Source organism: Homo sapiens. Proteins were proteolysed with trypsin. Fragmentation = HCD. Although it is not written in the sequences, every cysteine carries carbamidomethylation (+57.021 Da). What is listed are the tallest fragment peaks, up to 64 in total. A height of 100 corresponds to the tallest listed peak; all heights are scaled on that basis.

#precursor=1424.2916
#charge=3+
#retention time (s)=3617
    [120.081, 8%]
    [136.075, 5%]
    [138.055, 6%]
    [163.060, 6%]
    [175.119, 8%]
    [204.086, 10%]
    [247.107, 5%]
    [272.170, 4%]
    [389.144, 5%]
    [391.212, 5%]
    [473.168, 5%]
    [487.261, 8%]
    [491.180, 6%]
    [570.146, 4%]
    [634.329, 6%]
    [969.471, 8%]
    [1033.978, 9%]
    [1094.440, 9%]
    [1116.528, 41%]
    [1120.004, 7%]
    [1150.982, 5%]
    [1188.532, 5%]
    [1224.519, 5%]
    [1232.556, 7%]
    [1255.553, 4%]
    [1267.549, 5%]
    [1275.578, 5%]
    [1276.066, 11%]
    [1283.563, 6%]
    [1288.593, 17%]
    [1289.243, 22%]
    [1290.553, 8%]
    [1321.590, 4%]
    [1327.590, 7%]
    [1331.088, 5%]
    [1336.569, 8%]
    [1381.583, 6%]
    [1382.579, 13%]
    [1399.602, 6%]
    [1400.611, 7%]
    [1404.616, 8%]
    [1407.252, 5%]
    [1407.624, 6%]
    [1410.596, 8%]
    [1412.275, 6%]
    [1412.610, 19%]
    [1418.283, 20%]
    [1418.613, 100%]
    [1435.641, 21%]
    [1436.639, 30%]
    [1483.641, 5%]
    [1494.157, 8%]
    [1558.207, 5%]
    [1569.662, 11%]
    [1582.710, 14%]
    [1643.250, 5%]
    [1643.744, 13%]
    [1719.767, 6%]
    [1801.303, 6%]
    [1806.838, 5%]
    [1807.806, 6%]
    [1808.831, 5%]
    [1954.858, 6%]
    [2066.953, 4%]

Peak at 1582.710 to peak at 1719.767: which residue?
Observed difference: 137.057. Matching residue: histidine (H). Residue mass: 137.059.

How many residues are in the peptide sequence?
Length: 38 residues.

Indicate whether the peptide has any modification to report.
No modifications to list.

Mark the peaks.
  1418.613 b25++
  1116.528 y10
  1436.639 y26++
  1435.641 y13
  1418.283 prec-H2O+++
  1288.593 y12
  1582.710 y14
  1382.579 b12-NH3
  1643.744 y30++ iso1
  1569.662 b28-NH3++
  1094.440 b20-NH3++
  1033.978 y18++
  1336.569 b24-NH3++
  120.081 imm. F
  969.471 y9
  175.119 y1
  1494.157 y27++
  487.261 y5
  1400.611 b12 iso1
  1120.004 y20++
  634.329 y6
  1399.602 b12
  491.180 b4-NH3
  1719.767 y15
  1381.583 b12-H2O
  1558.207 y28++
  1643.250 y30++
  136.075 imm. Y
  1275.578 y23++
  1483.641 b26-NH3++
  1224.519 b22-NH3++
  1150.982 b21-NH3++
  1331.088 y24-NH3++
  1188.532 y21++
  389.144 b3-H2O
  1267.549 b11-NH3
  272.170 y2
  2066.953 y18

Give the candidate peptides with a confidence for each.
QYDTYGEEGLKDGHQSSHGDIFSHFFGDFGFMFGGTPR [secure]

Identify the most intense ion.
The signal at m/z 1418.613 is annotated b25++: the first 25 residues (QYDTYGEEGLKDGHQSSHGDIFSHF), charge 2+.

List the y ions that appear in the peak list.
y1, y2, y5, y6, y9, y10, y12, y13, y14, y15, y18, y20, y21, y23, y26, y27, y28 and y30.